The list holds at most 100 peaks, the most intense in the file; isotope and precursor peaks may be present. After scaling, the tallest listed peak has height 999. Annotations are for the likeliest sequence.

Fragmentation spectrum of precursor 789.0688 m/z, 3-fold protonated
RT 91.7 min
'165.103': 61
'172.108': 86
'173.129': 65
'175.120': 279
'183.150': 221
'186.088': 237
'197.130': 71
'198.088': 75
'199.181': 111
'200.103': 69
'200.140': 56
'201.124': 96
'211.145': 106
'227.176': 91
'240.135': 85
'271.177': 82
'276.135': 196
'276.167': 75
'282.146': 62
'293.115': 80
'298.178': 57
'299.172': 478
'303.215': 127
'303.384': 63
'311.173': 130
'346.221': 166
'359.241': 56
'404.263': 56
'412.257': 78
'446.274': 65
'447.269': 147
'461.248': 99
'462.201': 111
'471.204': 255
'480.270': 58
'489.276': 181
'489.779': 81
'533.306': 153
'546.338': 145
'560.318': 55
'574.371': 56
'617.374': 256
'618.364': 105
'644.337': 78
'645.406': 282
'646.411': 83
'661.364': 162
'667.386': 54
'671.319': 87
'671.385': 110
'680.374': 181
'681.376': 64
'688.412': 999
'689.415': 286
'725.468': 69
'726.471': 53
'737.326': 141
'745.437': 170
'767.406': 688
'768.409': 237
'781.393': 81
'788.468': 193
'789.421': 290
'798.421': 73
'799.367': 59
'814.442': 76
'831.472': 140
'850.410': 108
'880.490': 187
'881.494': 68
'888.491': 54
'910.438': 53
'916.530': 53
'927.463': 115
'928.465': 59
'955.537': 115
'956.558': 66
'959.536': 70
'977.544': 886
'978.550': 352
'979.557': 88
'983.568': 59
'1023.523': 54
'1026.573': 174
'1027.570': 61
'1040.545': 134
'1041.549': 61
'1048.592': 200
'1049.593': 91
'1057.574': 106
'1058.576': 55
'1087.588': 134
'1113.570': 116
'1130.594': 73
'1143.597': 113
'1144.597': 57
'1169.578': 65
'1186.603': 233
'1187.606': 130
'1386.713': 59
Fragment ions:
175.120 → y1 +R
346.221 → y2 +K(+43.01)
461.248 → y3 +D
560.318 → y4 +V
661.364 → y5 +T
831.472 → y7 +GL
959.536 → y8 +Q
480.270 → y8 2+
1130.594 → y10 +GN
186.088 → b2 +NA
299.172 → b3 +I
412.257 → b4 +I
165.103 → y2-NH3 2+
644.337 → y5-NH3
814.442 → y7-NH3
1113.570 → y10-NH3
282.146 → b3-NH3
271.177 → a3
Candidate sequences:
1. NAIIYEMDATLGNQGLTVDK(+43.01)R (confidence 85%)
2. other (confidence 15%)
Mods: carbamylation on K20; Calculated mass: 2364.1744 Da; Explained intensity: 17%

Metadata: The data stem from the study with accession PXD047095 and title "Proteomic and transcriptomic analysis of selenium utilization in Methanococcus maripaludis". The sample analysed here came from Methanococcus maripaludis. Recorded for this sample: strain: JJ (DSM 2067); genome: CP026606; material: cells; medium: McSe medium. Proteolytic enzyme: trypsin. Recorded with HCD fragmentation (instrument: Q Exactive).